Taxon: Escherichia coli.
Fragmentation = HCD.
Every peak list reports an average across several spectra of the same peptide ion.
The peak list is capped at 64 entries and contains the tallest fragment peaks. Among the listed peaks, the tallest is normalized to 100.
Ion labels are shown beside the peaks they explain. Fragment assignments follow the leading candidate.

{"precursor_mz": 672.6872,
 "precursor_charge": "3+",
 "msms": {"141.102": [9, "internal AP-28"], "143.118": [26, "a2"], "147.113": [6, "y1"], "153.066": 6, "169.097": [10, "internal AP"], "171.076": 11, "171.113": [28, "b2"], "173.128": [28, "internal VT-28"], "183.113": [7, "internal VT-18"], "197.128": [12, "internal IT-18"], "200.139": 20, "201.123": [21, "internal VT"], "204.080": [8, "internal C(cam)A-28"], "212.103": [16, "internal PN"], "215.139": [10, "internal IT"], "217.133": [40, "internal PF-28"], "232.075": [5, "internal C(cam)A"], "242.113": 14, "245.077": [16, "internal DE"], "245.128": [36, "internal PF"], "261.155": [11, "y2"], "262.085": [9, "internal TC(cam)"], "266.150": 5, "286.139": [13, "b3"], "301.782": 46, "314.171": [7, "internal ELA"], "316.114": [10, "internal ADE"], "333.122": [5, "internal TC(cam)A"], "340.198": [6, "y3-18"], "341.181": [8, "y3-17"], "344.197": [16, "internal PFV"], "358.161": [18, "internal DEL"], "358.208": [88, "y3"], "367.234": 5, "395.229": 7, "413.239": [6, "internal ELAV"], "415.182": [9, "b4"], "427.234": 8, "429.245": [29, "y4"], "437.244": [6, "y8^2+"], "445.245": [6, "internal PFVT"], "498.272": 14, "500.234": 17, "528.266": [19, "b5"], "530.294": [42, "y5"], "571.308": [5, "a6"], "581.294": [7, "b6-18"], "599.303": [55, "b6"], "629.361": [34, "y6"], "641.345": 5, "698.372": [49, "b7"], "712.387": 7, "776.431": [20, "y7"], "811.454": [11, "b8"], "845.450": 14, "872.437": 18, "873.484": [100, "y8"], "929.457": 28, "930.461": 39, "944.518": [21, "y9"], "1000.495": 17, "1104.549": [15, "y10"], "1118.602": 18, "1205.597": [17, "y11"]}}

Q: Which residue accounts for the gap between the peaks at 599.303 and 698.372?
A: The interval measures 99.069 and matches valine (V), residue mass 99.068.

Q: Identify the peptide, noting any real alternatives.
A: VADELAVITC(cam)APFVTAPNK, probability 99%

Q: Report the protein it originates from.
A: Fumarate hydratase class II (fumC, P05042), residues 246 to 264.

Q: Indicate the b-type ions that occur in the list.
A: b2, b3, b4, b5, b6, b7 and b8.

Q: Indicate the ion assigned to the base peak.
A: m/z 873.484 is labelled y8, which refers to the last 8 residues (PFVTAPNK), charge 1+.

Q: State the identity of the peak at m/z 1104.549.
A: m/z 1104.549 = y10; the last 10 residues (CAPFVTAPNK), charge 1+.